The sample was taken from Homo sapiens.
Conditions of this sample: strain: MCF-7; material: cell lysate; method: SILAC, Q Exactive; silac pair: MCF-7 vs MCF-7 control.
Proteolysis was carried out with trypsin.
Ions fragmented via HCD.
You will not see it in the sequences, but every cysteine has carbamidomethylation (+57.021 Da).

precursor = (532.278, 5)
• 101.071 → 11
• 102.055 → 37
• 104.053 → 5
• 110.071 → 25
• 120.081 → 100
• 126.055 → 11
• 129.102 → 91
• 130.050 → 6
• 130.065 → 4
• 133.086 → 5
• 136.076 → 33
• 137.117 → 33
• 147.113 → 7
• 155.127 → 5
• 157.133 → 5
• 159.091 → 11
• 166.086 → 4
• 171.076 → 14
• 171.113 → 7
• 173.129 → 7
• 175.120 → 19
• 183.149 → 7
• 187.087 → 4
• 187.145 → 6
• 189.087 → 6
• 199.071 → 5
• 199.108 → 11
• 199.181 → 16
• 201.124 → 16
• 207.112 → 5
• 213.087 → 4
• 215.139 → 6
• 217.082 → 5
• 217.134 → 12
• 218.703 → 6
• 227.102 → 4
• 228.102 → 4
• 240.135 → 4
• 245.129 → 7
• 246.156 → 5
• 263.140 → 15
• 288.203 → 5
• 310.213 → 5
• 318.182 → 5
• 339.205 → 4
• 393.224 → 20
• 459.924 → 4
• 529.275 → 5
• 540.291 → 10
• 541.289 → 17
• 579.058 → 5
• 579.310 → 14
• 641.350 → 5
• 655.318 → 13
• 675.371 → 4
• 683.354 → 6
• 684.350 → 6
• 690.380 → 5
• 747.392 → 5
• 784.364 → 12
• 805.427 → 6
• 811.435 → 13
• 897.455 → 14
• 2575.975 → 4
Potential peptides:
* QSEPFFKATPEEKLKLEDFFAR: highly likely, 90%
Modified residues: none
Elemental formula: C124H185N29O36
Explained intensity: 37%
Cleavages seen: 10 of 21
Protein: Glucose-6-phosphate 1-dehydrogenase (G6PD, P11413)
Taxon: Homo sapiens
Precursor neutral mass: 2656.354 Da
Residues the ladder does not order: Q1-F5, K7-T9, P10-K15
Assignments: a1 101.071 | imm. E 102.055 | imm. F 120.081 | y1 175.120 | b2-NH3 199.071 | y2 246.156 | y3 393.224 | y4 540.291 | y13 3+ 541.289 | y16 3+ 641.350 | y5 655.318 | y17 3+ 690.380 | y6 784.364 | y13 2+ 811.435 | y7 897.455